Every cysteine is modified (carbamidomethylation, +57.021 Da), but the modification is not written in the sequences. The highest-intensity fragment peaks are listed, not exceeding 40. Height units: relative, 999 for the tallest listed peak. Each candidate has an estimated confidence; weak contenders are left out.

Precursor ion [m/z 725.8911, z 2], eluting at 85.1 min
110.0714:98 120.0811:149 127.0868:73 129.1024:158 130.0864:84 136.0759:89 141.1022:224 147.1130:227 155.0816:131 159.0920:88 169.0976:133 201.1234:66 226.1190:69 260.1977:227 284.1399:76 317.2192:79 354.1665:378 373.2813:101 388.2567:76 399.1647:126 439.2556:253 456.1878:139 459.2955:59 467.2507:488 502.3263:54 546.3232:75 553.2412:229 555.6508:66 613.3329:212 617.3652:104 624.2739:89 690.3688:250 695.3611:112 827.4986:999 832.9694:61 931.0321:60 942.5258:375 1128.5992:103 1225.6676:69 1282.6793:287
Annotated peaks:
mz,ion
127.09,int(PG-CO)
129.10,y1-H2O
130.09,y1-NH3
141.10,a2
147.11,y1
155.08,int(PG)
159.09,W immonium
169.10,b2
226.12,b3
260.20,y2
284.14,int(PW)
317.22,y3
388.26,y4
399.16,int(PWD)
456.19,int(GPWD)
459.30,y5
546.32,y6
553.24,int(PGPWD)
613.33,y12 2+
617.37,y7
624.27,b6
690.37,y14 2+
827.50,y9
942.53,y10
1128.60,y11
1225.67,y12
1282.68,y13
Assignment: APGPWDPLASAAGLK [0.99]
Modifications: none
Chemical formula: C67H103N17O19
Mass error: +4.2 ppm
Neutral mass: 1449.768 Da
Order not shown by the fragments: P7-L8

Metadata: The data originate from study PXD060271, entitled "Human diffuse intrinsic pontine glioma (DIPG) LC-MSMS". Organism: Homo sapiens. Sample conditions: material: cells; extract: anti-Flag immunoprecipitation. The peptides come from proteins digested with trypsin. Spectra from Q Exactive HF, fragmentation method HCD.